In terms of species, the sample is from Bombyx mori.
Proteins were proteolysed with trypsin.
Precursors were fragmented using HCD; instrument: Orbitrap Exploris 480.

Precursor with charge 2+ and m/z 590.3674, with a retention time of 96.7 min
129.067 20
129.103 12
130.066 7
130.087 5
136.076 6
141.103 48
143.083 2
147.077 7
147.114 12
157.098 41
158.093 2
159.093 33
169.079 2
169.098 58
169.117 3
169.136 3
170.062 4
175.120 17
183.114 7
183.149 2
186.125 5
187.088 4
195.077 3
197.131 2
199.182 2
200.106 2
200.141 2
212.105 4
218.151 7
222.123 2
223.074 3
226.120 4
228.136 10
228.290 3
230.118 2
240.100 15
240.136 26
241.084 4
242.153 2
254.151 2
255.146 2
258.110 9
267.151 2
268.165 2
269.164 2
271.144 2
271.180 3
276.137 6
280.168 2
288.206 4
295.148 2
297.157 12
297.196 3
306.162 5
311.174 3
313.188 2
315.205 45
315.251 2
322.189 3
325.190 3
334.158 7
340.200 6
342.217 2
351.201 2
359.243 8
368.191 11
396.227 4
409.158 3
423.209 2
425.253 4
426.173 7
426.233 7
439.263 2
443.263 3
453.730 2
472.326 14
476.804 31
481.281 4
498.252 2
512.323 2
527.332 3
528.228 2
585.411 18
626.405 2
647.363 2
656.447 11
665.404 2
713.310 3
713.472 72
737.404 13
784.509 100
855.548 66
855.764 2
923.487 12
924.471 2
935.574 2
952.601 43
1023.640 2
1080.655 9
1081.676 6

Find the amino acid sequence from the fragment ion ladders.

The precursor, m/z 590.3674 with charge state 2+, has neutral mass 1178.720 Da.

Here is the y series, read from the C-terminus and starting from water plus a proton (19.018):
y1 175.120: +156.102 = R
y2 288.206: +113.086 = L/I
y3 359.243: +71.037 = A
y4 472.326: +113.083 = L/I
y5 585.411: +113.085 = L/I
y6 656.447: +71.036 = A
y7 713.472: +57.025 = G
y8 784.509: +71.037 = A
y9 855.548: +71.039 = A
y10 952.601: +97.053 = P
y11 1023.640: +71.039 = A
y12 1080.655: +57.015 = G
From: last y ion; to: whole peptide (MH+); difference: 99.07 = V

Starting from a proton (1.007), the b series reads from the N-terminus:
b(n) 157.098: +156.091 = a gap that could be R, or G + V
b(n) 228.136: +71.038 = A
b(n) 325.190: +97.054 = P
b(n) 396.227: +71.037 = A

The peptide assignment is VGAPAAGALLALR, for which the calculated mass is 1178.714 Da. The masses do not tell L from I, so that choice is not read from the ladders.

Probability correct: 99%
Peak assignments: 784.51 [y8], 713.47 [y7], 855.55 [y9], 169.10 [int. AP], 141.10 [int. AP-CO], 952.60 [y10], 157.10 [b2], 476.80 [y10(2+)], 240.14 [int. APA], 129.07 [int. GA], 585.41 [y5], 175.12 [y1], 472.33 [y4], 297.16 [int. GAPA], 129.10 [a2], 656.45 [y6], 228.14 [b3], 1080.66 [y12], 359.24 [y3], 481.28 [int. PAAGAL], 396.23 [b5], 226.12 [int. GAP], 288.21 [y2], 325.19 [b4], 311.17 [int. APAA], 297.20 [a4], 271.18 [y2-NH3], 935.57 [y10-NH3], 242.15 [int. GAL], 1023.64 [y11], 342.22 [y3-NH3], 512.32 [y11(2+)], 143.08 [int. AA], 200.14 [a3], 271.14 [int. AAGA], 158.09 [y1-NH3], 313.19 [int. AGAL], 200.11 [int. AAG]